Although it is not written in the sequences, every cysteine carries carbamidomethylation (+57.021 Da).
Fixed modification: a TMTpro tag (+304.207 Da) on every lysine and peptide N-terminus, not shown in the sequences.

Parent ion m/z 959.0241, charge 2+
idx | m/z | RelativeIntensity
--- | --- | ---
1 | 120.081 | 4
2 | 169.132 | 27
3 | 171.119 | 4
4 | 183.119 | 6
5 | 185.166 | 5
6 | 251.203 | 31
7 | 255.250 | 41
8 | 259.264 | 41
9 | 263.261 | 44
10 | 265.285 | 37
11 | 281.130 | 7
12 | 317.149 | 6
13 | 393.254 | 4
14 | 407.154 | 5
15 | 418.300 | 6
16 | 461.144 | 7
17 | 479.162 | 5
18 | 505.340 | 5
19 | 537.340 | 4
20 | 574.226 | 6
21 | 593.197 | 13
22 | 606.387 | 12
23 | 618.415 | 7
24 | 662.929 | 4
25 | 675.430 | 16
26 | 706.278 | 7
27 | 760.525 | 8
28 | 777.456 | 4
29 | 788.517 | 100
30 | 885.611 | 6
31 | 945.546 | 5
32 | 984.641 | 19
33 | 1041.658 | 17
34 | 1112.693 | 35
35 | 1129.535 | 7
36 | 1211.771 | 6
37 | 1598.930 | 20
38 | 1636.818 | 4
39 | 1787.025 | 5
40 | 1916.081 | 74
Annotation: y4 = 479.162, y5 +N = 593.197, y6 +I = 706.278, y11 = 1129.535, b1 +I = 418.300, b2 +S = 505.340, b3 +L = 618.415, b4 +G = 675.430, b5 +L = 788.517, b7 +PV = 984.641, b8 +G = 1041.658, b9 +A = 1112.693, b10 +V = 1211.771, b13 +INC = 1598.930, y4-H2O = 461.144, a5 = 760.525, int. PVGAVI = 537.340
Interpretation: ISLGLPVGAVINCADN
Chance of being right: 0.99
Modified residues: only the fixed ones; Monoisotopic mass: 1916.0362 Da; Mass error: -1.3 ppm; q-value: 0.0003; Termini: one end was not made by the enzyme; Order not fixed by the main ion series: P6-V7, A14-N16

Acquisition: Species of origin: Cricetulus griseus. Recorded for this sample: run type: fraction series; strain: CHO-K1 GS; material: cells; extract: tryptic peptides, high pH reversed-phase fraction; fraction: fraction 3. Proteins were cut into peptides with trypsin. Instrument = timsTOF Pro.